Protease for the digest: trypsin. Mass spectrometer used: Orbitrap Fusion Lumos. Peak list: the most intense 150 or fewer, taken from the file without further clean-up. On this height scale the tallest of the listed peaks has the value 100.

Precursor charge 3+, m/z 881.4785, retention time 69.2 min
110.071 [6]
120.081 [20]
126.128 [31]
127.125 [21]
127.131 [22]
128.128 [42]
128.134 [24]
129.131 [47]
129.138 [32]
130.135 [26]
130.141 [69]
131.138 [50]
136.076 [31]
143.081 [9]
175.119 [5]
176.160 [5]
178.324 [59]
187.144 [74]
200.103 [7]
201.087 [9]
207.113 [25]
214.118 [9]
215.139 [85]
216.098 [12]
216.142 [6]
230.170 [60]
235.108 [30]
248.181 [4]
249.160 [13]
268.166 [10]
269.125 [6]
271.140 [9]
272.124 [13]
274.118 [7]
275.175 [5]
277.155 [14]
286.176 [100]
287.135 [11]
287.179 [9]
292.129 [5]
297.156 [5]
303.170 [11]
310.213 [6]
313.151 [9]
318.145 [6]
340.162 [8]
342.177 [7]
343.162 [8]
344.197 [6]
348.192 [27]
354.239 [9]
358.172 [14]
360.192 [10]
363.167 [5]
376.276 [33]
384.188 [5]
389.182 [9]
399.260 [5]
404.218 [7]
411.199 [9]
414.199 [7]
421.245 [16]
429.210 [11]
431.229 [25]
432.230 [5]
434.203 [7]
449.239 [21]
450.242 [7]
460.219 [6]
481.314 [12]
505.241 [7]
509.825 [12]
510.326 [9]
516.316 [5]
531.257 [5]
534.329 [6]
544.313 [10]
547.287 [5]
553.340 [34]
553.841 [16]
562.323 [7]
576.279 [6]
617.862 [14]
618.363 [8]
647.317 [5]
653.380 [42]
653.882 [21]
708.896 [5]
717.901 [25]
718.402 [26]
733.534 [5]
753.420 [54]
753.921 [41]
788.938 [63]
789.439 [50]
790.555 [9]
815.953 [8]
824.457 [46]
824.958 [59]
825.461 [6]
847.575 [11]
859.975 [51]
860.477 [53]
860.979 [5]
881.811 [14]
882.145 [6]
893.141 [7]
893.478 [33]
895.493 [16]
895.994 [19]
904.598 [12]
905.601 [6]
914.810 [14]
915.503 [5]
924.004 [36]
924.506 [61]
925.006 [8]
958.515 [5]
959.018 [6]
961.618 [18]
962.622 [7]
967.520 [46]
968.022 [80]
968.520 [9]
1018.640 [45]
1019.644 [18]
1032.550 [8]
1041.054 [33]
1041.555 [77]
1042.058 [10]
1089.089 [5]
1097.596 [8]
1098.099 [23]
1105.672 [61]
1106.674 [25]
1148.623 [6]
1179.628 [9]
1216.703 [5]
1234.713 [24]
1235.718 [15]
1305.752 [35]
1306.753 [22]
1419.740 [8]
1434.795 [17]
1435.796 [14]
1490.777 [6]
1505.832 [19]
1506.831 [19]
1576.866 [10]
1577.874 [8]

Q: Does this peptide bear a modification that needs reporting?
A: Yes, as follows: a TMT 6/10/11-plex tag on K23 and a TMT 6/10/11-plex tag on K24.

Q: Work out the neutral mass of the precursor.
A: Result 2641.414 Da; calc: (m/z − 1.00728) × 3.

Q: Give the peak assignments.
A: 376.28 (y1 +K[TMT6plex]), 733.53 (y2 +K[TMT6plex]), 790.56 (y3 +G), 847.58 (y4 +G), 904.60 (y5 +G), 961.62 (y6 +G), 481.31 (y6^2+), 1018.64 (y7 +G), 509.83 (y7^2+), 1105.67 (y8 +S), 553.34 (y8^2+), 1234.71 (y9 +E), 617.86 (y9^2+), 1305.75 (y10 +A), 653.38 (y10^2+), 1434.80 (y11 +E), 717.90 (y11^2+), 1505.83 (y12 +A), 753.42 (y12^2+), 1576.87 (y13 +A), 788.94 (y13^2+), 824.46 (y14^2+ +A), 859.98 (y15^2+ +A), 895.49 (y16^2+ +A), 924.00 (y17^2+ +G), 967.52 (y18^2+ +S), 1041.05 (y19^2+ +F), 1097.60 (y20^2+ +L), 215.14 (b2 +TL), 286.18 (b3 +A), 449.24 (b4 +Y), 562.32 (b5 +L), 1216.70 (y9-H2O), 708.90 (y11-H2O^2+), 958.52 (y18-H2O^2+), 1032.55 (y19-NH3^2+), 1089.09 (y20-NH3^2+), 268.17 (b3-H2O), 431.23 (b4-H2O), 544.31 (b5-H2O), 187.14 (a2), 421.25 (a4), 534.33 (a5), 143.08 (internal AA), 200.10 (internal GAA), 201.09 (internal AE), 207.11 (internal AY-CO), 214.12 (internal AAA), 216.10 (internal SGA), 235.11 (internal AY), 249.16 (internal YL-CO), 271.14 (internal GAAA), 272.12 (internal AAE), 274.12 (internal FSG-H2O), 277.16 (internal YL), 287.14 (internal SGAA), 292.13 (internal FSG), 343.16 (internal AAAE), 348.19 (internal LAY), 363.17 (internal FSGA), 120.08 (imm F), 136.08 (imm Y), 230.17 (cleaved tag), 126.13 (tag reporter), 127.13 (tag reporter), 127.13 (tag reporter), 128.13 (tag reporter), 128.13 (tag reporter), 129.13 (tag reporter), 129.14 (tag reporter), 130.14 (tag reporter), 130.14 (tag reporter), 131.14 (tag reporter), 216.14 (b2 isotope), 287.18 (b3 isotope), 432.23 (b4-H2O isotope), 450.24 (b4 isotope), 510.33 (y7^2+ isotope), 553.84 (y8^2+ isotope), 618.36 (y9^2+ isotope), 653.88 (y10^2+ isotope), 718.40 (y11^2+ isotope), 753.92 (y12^2+ isotope), 789.44 (y13^2+ isotope), 824.96 (y14^2+ isotope), 825.46 (y14^2+ 2nd isotope), 860.48 (y15^2+ isotope), 860.98 (y15^2+ 2nd isotope), 895.99 (y16^2+ isotope), 905.60 (y5 isotope), 924.51 (y17^2+ isotope), 925.01 (y17^2+ 2nd isotope), 959.02 (y18-H2O^2+ isotope), 962.62 (y6 isotope), 968.02 (y18^2+ isotope), 968.52 (y18^2+ 2nd isotope), 1019.64 (y7 isotope), 1041.56 (y19^2+ isotope), 1042.06 (y19^2+ 2nd isotope), 1106.67 (y8 isotope), 1235.72 (y9 isotope), 1306.75 (y10 isotope), 1435.80 (y11 isotope), 1506.83 (y12 isotope), 1577.87 (y13 isotope)

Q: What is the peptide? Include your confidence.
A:
- TLAYLFSGAAAAAEAESGGGGGK[TMT6plex]K[TMT6plex]: firm, 99%

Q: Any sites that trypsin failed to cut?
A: Yes: after K23 (1 in all).

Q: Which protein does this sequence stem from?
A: Myosin-1 (Myh1, Q5SX40), residues 619 to 642.

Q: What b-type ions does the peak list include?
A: b2, b3, b4 and b5.

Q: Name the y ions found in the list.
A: y1, y2, y3, y4, y5, y6, y7, y8, y9, y10, y11, y12, y13, y14, y15, y16, y17, y18, y19 and y20.